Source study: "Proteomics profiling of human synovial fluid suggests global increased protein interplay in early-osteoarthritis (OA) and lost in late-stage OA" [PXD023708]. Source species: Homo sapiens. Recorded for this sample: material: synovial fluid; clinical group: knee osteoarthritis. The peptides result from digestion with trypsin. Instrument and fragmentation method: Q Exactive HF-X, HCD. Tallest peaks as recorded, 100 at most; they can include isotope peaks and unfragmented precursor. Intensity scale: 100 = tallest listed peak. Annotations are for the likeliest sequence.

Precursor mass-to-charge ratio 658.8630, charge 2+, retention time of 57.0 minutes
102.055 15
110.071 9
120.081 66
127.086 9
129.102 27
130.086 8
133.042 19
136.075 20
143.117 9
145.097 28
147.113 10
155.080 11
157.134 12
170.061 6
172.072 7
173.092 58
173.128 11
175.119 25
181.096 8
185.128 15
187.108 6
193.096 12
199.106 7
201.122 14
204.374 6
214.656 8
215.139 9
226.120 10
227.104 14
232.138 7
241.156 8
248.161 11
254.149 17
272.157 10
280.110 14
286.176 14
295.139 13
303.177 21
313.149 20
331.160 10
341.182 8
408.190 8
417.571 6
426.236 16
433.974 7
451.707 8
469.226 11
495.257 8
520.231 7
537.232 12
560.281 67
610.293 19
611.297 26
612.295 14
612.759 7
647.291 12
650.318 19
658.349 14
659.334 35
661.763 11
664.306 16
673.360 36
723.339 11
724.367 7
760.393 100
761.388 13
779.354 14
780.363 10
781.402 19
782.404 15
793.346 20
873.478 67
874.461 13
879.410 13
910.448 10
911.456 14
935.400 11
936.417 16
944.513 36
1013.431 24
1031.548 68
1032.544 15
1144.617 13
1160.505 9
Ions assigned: 175.119: y1; 303.177: y2; 560.281: y5; 673.360: y6; 760.393: y7; 873.478: y8; 944.513: y9; 1031.548: y10; 173.092: b2; 286.176: b3; 155.080: b2-H2O; 426.236: b5-H2O; 145.097: a2; 157.134: int. AL-CO; 173.128: int. LS-CO; 185.128: int. AL; 201.122: int. LS; 102.055: immonium E; 1032.544: y10 13C
Best match: TALSALSLGAEQR (prob. 0.99)
Elemental formula: C55H97N17O20
Monoisotopic mass: 1315.7096 Da
Specificity: one end was not made by the enzyme